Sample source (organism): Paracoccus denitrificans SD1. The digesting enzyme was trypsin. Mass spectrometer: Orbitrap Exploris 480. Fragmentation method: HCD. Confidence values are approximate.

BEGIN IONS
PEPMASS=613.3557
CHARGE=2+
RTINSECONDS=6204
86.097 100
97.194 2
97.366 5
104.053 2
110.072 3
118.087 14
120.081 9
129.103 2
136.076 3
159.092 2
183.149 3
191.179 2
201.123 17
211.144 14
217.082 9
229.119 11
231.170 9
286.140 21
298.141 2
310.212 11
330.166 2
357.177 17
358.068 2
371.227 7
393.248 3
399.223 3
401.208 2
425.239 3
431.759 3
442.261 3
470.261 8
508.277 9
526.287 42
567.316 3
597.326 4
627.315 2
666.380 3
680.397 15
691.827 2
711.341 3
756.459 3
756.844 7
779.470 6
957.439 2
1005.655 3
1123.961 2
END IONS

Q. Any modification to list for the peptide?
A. Modifications to report: none.

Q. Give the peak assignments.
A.
118.087  y1 +V
231.170  y2 +I
756.459  y7
229.119  b2 +ID
286.140  b3 +G
399.223  b4 +L
470.261  b5 +A
567.316  b6 +P
680.397  b7 +L
779.470  b8 +V
201.123  a2
371.227  a4
183.149  internal-PL-CO
211.144  internal-PL
217.082  internal-TD
310.212  internal-PLV
330.166  internal-TDI
357.177  internal-DGLA
526.287  internal-PLVTD
86.097  immonium L/I

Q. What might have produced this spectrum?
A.
- IDGLAPLVTDIV - very strong, 99%

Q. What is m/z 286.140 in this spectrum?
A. m/z 286.140 is labelled b3, which refers to the first 3 residues (IDG), charge 1+.

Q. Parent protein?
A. Fumarylacetoacetate (FAA) hydrolase (Pden_3437, A1B7L4), residues 217 to 228.

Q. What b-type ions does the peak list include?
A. b2, b3, b4, b5, b6, b7 and b8.

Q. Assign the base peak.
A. The ion at m/z 86.097 is immonium L/I, corresponding to the immonium ion of leucine or isoleucine.